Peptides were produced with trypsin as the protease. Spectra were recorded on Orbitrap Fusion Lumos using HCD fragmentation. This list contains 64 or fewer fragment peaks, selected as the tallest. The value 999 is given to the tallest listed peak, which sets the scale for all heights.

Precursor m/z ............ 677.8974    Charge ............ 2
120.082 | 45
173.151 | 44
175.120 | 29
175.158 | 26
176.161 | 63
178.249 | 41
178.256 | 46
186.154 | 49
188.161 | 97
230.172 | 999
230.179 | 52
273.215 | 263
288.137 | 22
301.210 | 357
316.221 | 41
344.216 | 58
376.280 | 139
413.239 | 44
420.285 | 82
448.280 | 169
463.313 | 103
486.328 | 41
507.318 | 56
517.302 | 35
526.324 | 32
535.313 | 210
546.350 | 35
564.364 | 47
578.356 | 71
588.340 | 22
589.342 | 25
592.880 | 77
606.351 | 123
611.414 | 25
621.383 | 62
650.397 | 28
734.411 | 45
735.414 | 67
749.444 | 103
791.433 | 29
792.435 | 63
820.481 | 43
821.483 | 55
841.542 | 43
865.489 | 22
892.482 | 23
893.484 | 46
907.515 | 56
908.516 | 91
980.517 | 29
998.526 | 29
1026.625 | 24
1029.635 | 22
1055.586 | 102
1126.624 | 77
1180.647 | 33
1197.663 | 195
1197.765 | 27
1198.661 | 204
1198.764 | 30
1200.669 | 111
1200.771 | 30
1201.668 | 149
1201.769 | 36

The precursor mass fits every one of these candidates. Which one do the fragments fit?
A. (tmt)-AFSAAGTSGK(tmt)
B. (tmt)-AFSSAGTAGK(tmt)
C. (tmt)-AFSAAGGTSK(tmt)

Select C ((tmt)-AFSAAGGTSK(tmt)). Matches (b and y ions) = 10 for A, 6 for B and 14 for C.

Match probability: 0.99
Ions assigned:
230.172: cleaved tag
301.210: b1
273.215: a1
535.313: b3
448.280: b2
376.280: y1
606.351: b4
463.313: y2
749.444: y6
420.285: a2
578.356: a4
621.383: y4
507.318: a3
907.515: y8
564.364: y3
120.082: immonium F
734.411: b6
820.481: y7
546.350: y3-H2O
517.302: b3-H2O
791.433: b7
892.482: b8
588.340: b4-H2O